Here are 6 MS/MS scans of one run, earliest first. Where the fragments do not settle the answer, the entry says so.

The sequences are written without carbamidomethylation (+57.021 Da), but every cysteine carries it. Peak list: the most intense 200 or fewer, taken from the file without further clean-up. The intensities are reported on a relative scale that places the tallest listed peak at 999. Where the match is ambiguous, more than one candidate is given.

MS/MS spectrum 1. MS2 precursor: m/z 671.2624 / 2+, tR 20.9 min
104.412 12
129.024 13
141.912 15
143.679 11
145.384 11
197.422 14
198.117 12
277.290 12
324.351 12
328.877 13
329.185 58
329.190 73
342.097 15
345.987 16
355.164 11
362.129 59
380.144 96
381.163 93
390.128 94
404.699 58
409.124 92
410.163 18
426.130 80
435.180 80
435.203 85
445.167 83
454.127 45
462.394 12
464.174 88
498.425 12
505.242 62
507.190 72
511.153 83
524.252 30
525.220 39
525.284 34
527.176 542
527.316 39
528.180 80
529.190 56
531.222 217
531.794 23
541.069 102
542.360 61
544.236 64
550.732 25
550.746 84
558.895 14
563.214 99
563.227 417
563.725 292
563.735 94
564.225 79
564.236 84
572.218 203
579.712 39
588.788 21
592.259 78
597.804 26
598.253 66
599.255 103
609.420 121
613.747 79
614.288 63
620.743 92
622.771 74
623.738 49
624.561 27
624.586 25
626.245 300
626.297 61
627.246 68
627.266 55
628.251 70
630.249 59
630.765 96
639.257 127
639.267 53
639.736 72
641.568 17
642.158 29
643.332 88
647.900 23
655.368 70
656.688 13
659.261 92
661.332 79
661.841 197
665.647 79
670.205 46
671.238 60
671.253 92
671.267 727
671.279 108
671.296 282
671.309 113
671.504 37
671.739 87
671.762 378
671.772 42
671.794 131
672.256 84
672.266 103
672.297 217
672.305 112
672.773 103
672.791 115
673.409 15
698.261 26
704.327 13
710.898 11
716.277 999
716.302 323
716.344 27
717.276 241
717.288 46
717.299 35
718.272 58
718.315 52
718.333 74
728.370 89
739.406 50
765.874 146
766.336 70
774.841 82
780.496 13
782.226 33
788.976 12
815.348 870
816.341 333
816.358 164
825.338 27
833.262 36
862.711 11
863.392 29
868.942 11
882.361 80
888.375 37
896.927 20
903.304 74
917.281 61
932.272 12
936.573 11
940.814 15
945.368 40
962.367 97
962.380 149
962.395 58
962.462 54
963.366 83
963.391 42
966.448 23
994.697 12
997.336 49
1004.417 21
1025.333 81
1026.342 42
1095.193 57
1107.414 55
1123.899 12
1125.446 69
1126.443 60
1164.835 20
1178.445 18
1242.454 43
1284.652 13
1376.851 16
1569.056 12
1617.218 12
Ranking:
1. TDYM[Oxidation]VGSY[Phospho]GPR	near certain, 99%
Fragment ions: 329.190 is y3; 572.218 is y4; 659.261 is y5; 716.277 is y6; 815.348 is y7; 962.380 is y8; 1125.446 is y9; 563.227 is y9++; 620.743 is y10++; 380.144 is b3; 527.176 is b4; 626.245 is b5; 698.261 is y6-H2O; 945.368 is y8-NH3; 1107.414 is y9-H2O; 531.222 is y9-CH4SO++; 362.129 is b3-H2O; 598.253 is a5; 639.267 is precursor-CH4SO++; 671.267 is precursor++; 426.130 is int(DYM[Oxidation]); 528.180 is b4 M+1; 563.725 is y9++ M+1; 564.225 is y9++ M+2; 627.246 is b5 M+1; 717.276 is y6 M+1; 816.358 is y7 M+1; 1126.443 is y9 M+1

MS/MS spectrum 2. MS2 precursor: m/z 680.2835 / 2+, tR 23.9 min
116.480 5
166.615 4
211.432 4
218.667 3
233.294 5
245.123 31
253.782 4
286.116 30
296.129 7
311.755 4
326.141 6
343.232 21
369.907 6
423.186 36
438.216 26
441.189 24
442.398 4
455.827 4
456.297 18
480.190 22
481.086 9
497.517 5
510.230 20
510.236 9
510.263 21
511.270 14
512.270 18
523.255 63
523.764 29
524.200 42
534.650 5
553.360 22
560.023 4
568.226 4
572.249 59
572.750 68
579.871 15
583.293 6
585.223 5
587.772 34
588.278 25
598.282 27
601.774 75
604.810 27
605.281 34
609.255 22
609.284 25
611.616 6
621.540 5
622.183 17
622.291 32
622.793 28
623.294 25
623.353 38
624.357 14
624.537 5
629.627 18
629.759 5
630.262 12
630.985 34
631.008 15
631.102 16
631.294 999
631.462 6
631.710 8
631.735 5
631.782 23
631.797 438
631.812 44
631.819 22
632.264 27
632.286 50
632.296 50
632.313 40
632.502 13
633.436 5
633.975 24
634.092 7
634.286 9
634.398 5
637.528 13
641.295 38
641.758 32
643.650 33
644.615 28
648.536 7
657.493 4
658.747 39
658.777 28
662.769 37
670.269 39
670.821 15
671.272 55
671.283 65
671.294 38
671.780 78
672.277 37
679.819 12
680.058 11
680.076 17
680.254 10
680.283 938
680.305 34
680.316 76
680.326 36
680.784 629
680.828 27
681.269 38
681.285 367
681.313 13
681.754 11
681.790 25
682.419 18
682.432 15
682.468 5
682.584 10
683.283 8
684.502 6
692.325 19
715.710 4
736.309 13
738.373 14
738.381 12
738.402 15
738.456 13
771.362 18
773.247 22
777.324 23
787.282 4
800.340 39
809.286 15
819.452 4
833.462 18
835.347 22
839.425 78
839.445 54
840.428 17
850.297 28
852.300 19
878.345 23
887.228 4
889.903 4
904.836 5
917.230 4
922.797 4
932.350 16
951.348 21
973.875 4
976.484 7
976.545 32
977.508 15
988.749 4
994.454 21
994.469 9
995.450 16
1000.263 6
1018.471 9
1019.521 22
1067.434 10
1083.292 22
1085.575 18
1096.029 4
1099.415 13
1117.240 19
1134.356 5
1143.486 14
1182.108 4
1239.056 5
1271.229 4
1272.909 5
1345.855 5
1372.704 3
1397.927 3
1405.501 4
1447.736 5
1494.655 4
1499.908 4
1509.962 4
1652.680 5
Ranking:
1. SES[Phospho]HTDLTFSR	near certain, 98%
Fragment ions: 510.263 is y4; 623.353 is y5; 738.381 is y6; 839.425 is y7; 976.484 is y8; 1143.486 is y9; 572.249 is y9++; 622.183 is b5; 850.297 is b7; 951.348 is b8; 245.123 is y2-NH3; 523.255 is y9-H3PO4++; 587.772 is y10-H3PO4++; 524.200 is b5-H3PO4; 631.294 is precursor-H3PO4++; 671.272 is precursor-H2O++; 671.780 is precursor-NH3++; 680.283 is precursor++; 511.270 is y4 M+1; 572.750 is y9++ M+1; 588.278 is y10-H3PO4++ M+1; 624.357 is y5 M+1; 672.277 is precursor-NH3++ M+1; 840.428 is y7 M+1

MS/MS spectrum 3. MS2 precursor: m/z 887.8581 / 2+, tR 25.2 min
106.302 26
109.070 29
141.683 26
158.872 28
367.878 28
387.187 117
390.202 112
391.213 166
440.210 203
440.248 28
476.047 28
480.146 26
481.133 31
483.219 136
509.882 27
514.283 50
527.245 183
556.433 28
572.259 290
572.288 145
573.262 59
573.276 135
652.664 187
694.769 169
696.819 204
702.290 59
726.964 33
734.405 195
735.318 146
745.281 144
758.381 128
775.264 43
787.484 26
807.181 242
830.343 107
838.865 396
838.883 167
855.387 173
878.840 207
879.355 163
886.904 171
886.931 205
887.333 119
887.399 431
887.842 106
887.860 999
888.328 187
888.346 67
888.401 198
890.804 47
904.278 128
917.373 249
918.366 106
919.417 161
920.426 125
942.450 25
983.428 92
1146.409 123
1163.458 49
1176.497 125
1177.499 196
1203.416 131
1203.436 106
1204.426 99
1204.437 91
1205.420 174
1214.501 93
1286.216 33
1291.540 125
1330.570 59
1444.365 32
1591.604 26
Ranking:
1. DGLTNAGELESDSGS[Phospho]DK	toss-up, 40%
2. DGLTNAGELESDS[Phospho]GSDK	long shot, 35%
3. DGLTNAGELES[Phospho]DSGSDK	long shot, 25%
Too few site-determining ions to place the modification firmly.
Fragment ions, assuming the first: 775.264 is y7; 904.278 is y8; 1146.409 is y10; 1203.436 is y11; 694.769 is y13++; 745.281 is y14++; 830.343 is y16++; 387.187 is b4; 572.259 is b6; 919.417 is y9-H3PO4; 1176.497 is y12-H3PO4; 483.219 is b5-H2O; 983.428 is b10-NH3; 838.865 is precursor-H3PO4++; 878.840 is precursor-H2O++; 879.355 is precursor-NH3++; 573.262 is b6 M+1; 920.426 is y9-H3PO4 M+1; 1204.437 is y11 M+1

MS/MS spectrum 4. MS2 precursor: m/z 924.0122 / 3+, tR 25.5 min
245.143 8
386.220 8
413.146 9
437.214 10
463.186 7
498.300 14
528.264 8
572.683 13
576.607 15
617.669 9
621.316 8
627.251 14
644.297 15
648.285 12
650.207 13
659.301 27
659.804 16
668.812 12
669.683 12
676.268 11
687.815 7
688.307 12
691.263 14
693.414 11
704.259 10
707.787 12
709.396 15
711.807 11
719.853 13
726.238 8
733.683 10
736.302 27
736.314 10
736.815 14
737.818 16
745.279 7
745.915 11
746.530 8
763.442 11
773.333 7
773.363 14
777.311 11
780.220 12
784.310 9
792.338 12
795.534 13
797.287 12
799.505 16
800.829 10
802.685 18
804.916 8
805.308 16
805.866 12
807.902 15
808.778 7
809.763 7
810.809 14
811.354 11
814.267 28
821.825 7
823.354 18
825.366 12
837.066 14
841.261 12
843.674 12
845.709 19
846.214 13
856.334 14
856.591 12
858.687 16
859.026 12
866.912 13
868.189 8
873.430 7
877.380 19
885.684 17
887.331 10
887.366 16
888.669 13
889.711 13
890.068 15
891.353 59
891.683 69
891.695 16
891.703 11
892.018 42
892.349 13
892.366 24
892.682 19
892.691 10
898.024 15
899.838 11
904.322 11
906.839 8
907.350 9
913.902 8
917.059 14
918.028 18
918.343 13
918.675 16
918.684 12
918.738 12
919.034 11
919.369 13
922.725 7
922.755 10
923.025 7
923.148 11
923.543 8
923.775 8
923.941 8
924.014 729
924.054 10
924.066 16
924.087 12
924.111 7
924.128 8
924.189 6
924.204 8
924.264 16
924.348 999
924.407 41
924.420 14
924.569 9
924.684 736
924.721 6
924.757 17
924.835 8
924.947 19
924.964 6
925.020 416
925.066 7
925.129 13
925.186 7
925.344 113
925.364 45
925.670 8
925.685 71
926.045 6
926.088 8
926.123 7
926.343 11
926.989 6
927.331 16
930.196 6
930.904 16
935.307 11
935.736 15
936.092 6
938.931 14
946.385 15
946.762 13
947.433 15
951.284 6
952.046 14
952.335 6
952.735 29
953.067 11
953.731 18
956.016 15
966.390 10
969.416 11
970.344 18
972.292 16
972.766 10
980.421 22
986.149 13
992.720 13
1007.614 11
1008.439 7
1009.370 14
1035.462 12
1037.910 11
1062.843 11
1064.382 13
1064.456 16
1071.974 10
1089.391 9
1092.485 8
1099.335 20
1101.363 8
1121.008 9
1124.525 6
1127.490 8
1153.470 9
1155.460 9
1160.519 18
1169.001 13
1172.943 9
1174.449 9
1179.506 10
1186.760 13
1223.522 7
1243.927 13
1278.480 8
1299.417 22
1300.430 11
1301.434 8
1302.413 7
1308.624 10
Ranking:
1. DGDEKT[Phospho]DEEAEGPY[Phospho]SDNEMLTHK	very likely, 85%
2. DGDEKT[Phospho]DEEAEGPYS[Phospho]DNEMLTHK	long shot, 5%
Too few site-determining ions to place the modification firmly.
Fragment ions, assuming the first: 498.300 is y4; 707.787 is y11++; 736.302 is y12++; 800.829 is y13++; 726.238 is b6; 841.261 is b7; 1099.335 is b9; 1299.417 is b11; 650.207 is b11++; 1243.927 is b21++; 1062.843 is b18-NH3++; 891.353 is precursor-H3PO4+++; 918.343 is precursor-NH3+++; 891.683 is precursor-H3PO4+++ M+1; 891.695 is precursor-H3PO4+++ M+1; 892.018 is precursor-H3PO4+++ M+2; 892.349 is precursor-H3PO4+++ M+3; 918.675 is precursor-NH3+++ M+1; 918.684 is precursor-NH3+++ M+1; 1300.430 is b11 M+1; 1301.434 is b11 M+2

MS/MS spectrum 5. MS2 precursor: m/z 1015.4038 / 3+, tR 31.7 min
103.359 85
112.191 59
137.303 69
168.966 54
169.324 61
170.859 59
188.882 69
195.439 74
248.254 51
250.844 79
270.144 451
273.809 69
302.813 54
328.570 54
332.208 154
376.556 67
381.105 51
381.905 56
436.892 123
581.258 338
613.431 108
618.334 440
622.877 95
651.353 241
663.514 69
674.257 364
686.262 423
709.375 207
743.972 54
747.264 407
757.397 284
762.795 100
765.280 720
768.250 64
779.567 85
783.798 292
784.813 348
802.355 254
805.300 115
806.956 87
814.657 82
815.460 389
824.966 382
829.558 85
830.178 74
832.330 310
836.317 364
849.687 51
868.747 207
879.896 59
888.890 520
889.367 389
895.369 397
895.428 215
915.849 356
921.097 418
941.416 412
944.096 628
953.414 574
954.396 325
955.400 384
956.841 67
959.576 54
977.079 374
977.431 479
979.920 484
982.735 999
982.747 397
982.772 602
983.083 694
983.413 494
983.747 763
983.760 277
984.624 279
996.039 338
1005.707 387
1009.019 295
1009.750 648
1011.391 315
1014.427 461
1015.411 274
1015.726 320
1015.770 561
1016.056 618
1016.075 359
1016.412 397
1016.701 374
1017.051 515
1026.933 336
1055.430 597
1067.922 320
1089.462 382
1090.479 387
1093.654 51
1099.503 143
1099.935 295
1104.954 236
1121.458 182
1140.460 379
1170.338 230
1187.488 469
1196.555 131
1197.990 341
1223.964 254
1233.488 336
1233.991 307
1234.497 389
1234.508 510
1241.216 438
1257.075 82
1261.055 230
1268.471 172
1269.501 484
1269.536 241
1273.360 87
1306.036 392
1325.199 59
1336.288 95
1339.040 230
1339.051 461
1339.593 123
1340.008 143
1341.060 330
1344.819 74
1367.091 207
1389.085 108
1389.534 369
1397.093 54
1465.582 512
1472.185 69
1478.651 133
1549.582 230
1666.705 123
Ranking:
1. NSHELGPCPEDGSDAPLEDSTADAAAS[Phospho]PGP	very likely, 90%
Fragment ions: 270.144 is y3; 765.280 is y8; 836.317 is y9; 1268.471 is y13; 1465.582 is y29++; 581.258 is b5; 895.369 is b8; 1121.458 is b10; 783.798 is b15++; 832.330 is b16++; 888.890 is b17++; 953.414 is b18++; 1104.954 is b21++; 1140.460 is b22++; 1197.990 is b23++; 1233.488 is b24++; 747.264 is y8-H2O; 1549.582 is b15-NH3; 1339.051 is b27-H3PO4++; 982.747 is precursor-H3PO4+++; 1009.750 is precursor-NH3+++; 1015.411 is precursor+++; 983.083 is precursor-H3PO4+++ M+1; 983.413 is precursor-H3PO4+++ M+2; 983.747 is precursor-H3PO4+++ M+3; 1233.991 is b24++ M+1; 1234.497 is b24++ M+2

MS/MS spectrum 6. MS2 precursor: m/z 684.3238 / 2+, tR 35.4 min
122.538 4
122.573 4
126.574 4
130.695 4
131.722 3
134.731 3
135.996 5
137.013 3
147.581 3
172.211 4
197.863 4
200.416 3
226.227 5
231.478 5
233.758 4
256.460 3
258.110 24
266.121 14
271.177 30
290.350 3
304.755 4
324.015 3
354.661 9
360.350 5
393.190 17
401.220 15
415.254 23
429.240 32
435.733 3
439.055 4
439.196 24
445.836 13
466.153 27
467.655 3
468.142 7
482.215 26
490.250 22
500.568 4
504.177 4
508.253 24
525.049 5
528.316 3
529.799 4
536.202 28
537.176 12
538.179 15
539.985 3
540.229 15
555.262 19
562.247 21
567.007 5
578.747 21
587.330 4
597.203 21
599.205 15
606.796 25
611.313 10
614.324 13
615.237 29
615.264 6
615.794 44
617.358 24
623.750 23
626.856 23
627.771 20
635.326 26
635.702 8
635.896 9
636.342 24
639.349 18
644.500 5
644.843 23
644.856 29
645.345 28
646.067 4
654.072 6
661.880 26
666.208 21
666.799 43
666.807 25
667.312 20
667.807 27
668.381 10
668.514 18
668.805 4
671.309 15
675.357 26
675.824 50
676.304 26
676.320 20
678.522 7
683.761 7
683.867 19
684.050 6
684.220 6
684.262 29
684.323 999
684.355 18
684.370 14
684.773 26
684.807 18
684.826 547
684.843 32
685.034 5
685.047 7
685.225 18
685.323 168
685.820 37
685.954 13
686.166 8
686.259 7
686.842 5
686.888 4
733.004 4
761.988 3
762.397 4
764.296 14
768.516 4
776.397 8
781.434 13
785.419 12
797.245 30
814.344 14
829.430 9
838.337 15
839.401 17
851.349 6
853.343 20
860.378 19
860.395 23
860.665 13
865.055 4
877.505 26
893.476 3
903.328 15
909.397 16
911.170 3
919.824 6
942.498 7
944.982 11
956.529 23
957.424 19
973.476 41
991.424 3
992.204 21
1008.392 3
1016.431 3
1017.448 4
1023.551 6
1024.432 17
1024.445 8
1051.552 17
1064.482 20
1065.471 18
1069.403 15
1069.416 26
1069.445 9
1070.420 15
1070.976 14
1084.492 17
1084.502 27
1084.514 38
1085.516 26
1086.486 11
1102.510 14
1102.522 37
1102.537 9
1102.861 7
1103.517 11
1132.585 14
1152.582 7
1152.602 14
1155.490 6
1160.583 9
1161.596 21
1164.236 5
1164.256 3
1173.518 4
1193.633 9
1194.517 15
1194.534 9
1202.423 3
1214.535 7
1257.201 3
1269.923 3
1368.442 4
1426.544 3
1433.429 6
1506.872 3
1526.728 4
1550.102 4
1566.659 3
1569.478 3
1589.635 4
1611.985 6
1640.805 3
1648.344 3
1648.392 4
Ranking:
1. HQELY[Phospho]SLLER	near certain, 99%
Fragment ions: 617.358 is y5; 860.395 is y6; 973.476 is y7; 1102.522 is y8; 615.794 is y9++; 266.121 is b2; 508.253 is b4; 1064.482 is b8; 1084.502 is y8-H2O; 606.796 is y9-H2O++; 635.326 is precursor-H3PO4++; 684.323 is precursor++; 1103.517 is y8 M+1

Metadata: The analysed material came from Homo sapiens. Sample details: strain: HEK293T; material: cell lysate; extract: TiO2 phosphopeptide enrichment. The digesting enzyme was trypsin.